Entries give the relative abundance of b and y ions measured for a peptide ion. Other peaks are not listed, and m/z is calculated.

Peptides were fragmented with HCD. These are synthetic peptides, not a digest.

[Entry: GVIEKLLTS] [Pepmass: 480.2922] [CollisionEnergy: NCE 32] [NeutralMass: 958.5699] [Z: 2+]
Peak,m/z,相対強度,帰属
1,106.050,37,y1
2,157.097,54,b2
3,207.098,66,y2
4,270.181,17,b3
5,399.224,20,b4
6,402.247,20,y7++
7,527.319,6,b5
8,561.361,57,y5
9,640.403,38,b6
10,690.403,100,y6
11,753.487,23,b7
12,803.487,57,y7
13,854.535,5,b8
//

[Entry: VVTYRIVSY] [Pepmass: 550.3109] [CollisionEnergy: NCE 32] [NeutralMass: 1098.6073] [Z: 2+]
Peak,m/z,相対強度,帰属
1,182.081,13,y1
2,199.144,15,b2
3,269.113,14,y2
4,300.192,1,b3
5,619.356,5,b5
6,637.367,4,y5
7,732.440,7,b6
8,800.430,12,y6
9,831.509,10,b7
10,901.478,100,y7
11,918.541,4,b8
12,1000.546,12,y8
//

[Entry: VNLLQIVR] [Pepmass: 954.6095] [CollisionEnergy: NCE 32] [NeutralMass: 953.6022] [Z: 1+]
Peak,m/z,相対強度,帰属
1,175.119,85,y1
2,214.119,48,b2
3,274.187,11,y2
4,327.203,100,b3
5,387.271,13,y3
6,440.287,39,b4
7,515.330,8,y4
8,568.345,47,b5
9,628.414,9,y5
10,681.429,28,b6
11,741.498,6,y6
//

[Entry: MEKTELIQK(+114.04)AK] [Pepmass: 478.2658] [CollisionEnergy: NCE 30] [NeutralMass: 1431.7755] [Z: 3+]
Peak,m/z,相対強度,帰属
1,147.113,11,y1
2,218.150,18,y2
3,261.090,8,b2
4,351.219,7,y5++
5,366.683,14,b6++
6,460.288,57,y3
7,472.282,17,y7++
8,586.854,16,y9++
9,588.346,100,y4
10,619.276,21,b5
11,651.375,17,y10++
12,701.430,32,y5
13,732.360,80,b6
14,814.515,6,y6
15,845.444,9,b7
16,943.557,5,y7
17,1044.605,12,y8
//

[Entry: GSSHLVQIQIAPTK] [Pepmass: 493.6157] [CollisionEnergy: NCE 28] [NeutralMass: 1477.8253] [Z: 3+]
Peak,m/z,相対強度,帰属
1,145.061,3,b2
2,147.113,10,y1
3,208.629,2,y4++
4,248.160,8,y2
5,265.171,3,y5++
6,291.156,9,b6++
7,329.200,6,y6++
8,345.213,100,y3
9,355.185,44,b7++
10,369.152,6,b4
11,385.742,7,y7++
12,411.727,19,b8++
13,416.250,67,y4
14,475.756,10,b9++
15,482.236,17,b5
16,529.334,73,y5
17,532.298,2,b10++
18,581.304,30,b6
19,657.393,40,y6
20,667.893,1,y12++
21,709.363,58,b7
22,770.477,16,y7
23,822.447,15,b8
24,950.505,6,b9
//

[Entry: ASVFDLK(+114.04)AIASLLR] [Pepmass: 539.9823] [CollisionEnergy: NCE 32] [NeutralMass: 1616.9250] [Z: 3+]
Peak,m/z,相対強度,帰属
1,159.076,12,b2
2,175.119,8,y1
3,258.145,4,b3
4,280.182,1,y5++
5,288.203,7,y2
6,336.724,1,y6++
7,401.287,9,y3
8,405.213,2,b4
9,488.319,47,y4
10,493.311,12,y8++
11,520.240,4,b5
12,549.853,13,y9++
13,559.356,100,y5
14,607.367,4,y10++
15,633.324,4,b6
16,672.440,36,y6
17,680.901,12,y11++
18,730.435,3,y12++
19,743.477,56,y7
20,773.951,1,y13++
21,875.462,3,b7
22,946.499,9,b8
23,985.615,10,y8
24,1059.583,1,b9
25,1098.699,2,y9
26,1213.726,3,y10
//

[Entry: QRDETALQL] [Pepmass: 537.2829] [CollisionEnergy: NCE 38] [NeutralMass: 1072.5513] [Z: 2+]
Peak,m/z,相対強度,帰属
1,132.102,15,y1
2,260.160,7,y2
3,285.167,5,b2
4,315.646,3,b5++
5,351.164,2,b6++
6,400.194,5,b3
7,529.237,11,b4
8,630.284,25,b5
9,701.321,100,b6
10,814.405,36,b7
11,942.464,6,b8
//

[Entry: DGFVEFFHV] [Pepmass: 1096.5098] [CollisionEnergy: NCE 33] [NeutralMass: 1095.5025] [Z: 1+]
Peak,m/z,相対強度,帰属
1,255.145,100,y2
2,320.124,57,b3
3,402.214,25,y3
4,419.193,25,b4
5,548.235,28,b5
6,549.282,15,y4
7,678.325,12,y5
8,695.304,14,b6
9,777.393,5,y6
10,842.372,4,b7
11,979.431,11,b8
12,981.483,4,y8
//

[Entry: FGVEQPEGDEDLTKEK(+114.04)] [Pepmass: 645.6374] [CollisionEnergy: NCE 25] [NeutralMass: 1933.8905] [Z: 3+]
Peak,m/z,相対強度,帰属
1,205.097,14,b2
2,261.156,10,y1
3,304.166,14,b3
4,310.174,2,y4++
5,366.716,5,y5++
6,390.198,7,y2
7,424.230,3,y6++
8,433.208,17,b4
9,488.751,1,y7++
10,518.293,18,y3
11,546.264,2,y8++
12,561.267,40,b5
13,574.775,5,y9++
14,619.341,57,y4
15,658.320,3,b6
16,687.823,100,y11++
17,732.425,16,y5
18,751.852,7,y12++
19,787.362,7,b7
20,816.373,7,y13++
21,837.878,5,b15++
22,844.384,2,b8
23,847.452,17,y6
24,865.908,5,y14++
25,894.418,7,y15++
26,959.411,7,b9
27,976.495,4,y7
28,1088.453,2,b10
29,1091.521,2,y8
30,1148.543,7,y9
31,1203.480,15,b11
32,1277.586,1,y10
33,1316.564,1,b12
34,1374.638,4,y11
//

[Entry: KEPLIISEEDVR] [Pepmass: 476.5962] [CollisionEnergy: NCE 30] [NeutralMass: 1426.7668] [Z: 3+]
Peak,m/z,相対強度,帰属
1,175.119,13,y1
2,258.145,10,b2
3,274.187,23,y2
4,367.669,4,y6++
5,389.214,14,y3
6,468.282,27,b4
7,518.257,38,y4
8,581.366,76,b5
9,647.299,27,y5
10,694.450,9,b6
11,734.332,100,y6
12,781.482,1,b7
13,847.416,15,y7
//

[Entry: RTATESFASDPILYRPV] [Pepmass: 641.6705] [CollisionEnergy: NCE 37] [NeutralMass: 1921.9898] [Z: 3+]
Peak,m/z,相対強度,帰属
1,118.086,1,y1
2,186.124,1,y3++
3,215.139,36,y2
4,258.156,2,b2
5,323.661,4,b6++
6,329.193,3,b3
7,371.240,14,y3
8,397.196,2,b7++
9,429.266,16,y7++
10,430.241,6,b4
11,432.714,3,b8++
12,534.303,53,y4
13,559.283,29,b5
14,582.270,2,b11++
15,646.315,64,b6
16,647.388,100,y5
17,747.385,3,y13++
18,760.472,35,y6
19,793.384,46,b7
20,854.936,1,b15++
21,857.524,95,y7
22,864.421,14,b8
23,951.453,7,b9
24,972.551,7,y8
25,1059.583,8,y9
26,1066.480,56,b10
27,1130.620,2,y10
28,1276.617,2,b12
//

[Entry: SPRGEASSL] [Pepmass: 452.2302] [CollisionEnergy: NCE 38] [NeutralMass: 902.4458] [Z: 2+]
Peak,m/z,相対強度,帰属
1,132.102,100,y1
2,185.092,5,b2
3,219.134,63,y2
4,264.132,5,b5++
5,299.651,4,b6++
6,341.193,16,b3
7,343.167,4,b7++
8,377.203,2,y4
9,398.215,6,b4
10,527.257,78,b5
11,563.267,3,y6
12,598.294,51,b6
13,685.326,45,b7
14,772.358,28,b8
15,816.421,2,y8
//

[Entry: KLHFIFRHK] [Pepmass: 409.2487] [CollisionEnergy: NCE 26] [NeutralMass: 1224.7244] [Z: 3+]
Peak,m/z,相対強度,帰属
1,147.113,10,y1
2,242.186,8,b2
3,263.660,2,b4++
4,284.172,4,y2
5,294.174,2,y4++
6,320.202,3,b5++
7,350.716,4,y5++
8,379.245,13,b3
9,424.250,13,y6++
10,440.273,5,y3
11,471.787,4,b7++
12,492.780,81,y7++
13,526.314,19,b4
14,540.317,35,b8++
15,549.322,100,y8++
16,587.341,45,y4
17,700.425,28,y5
18,847.494,36,y6
19,942.567,2,b7
//